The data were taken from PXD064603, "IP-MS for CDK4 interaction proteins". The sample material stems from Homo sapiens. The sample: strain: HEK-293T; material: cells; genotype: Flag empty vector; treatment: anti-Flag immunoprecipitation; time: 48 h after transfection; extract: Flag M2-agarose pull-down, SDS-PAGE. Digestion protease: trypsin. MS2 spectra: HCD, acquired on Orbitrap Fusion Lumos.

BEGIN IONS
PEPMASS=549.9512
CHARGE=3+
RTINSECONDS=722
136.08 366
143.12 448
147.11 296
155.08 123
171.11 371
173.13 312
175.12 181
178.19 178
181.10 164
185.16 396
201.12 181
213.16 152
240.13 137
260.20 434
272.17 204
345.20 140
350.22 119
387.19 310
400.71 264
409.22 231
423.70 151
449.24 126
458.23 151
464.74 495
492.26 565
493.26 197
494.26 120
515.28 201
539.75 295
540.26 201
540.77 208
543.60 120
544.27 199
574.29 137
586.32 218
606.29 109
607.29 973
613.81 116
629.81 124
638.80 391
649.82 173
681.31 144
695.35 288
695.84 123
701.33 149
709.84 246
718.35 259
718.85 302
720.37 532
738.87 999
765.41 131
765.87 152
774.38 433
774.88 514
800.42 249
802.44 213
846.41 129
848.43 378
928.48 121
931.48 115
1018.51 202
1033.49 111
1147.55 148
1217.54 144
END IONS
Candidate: VLHHQGQQLDSVMR
Probability correct: 99%
Other candidates: -
Chemical formula: C69H114N24O21S
Precursor mass error: +0.4 ppm
Cleavages seen: 8 of 13
Protein: Synaptosomal-associated protein 47 (SNAP47, Q5SQN1)
Location: 184-197
Organism: Homo sapiens
Explained peaks: 175.12 y1+ | 492.26 y4+ | 607.29 y5+ | 720.37 y6+ | 848.43 y7+ | 649.82 y11++ | 718.35 y12++ | 774.88 y13++ | 213.16 b2+ | 350.22 b3+ | 800.42 b7+ | 400.71 b7++ | 928.48 b8+ | 464.74 b8++ | 709.84 y12-NH3++ | 185.16 a2+ | 544.27 precursor-NH3+++ | 718.85 y12++ isotope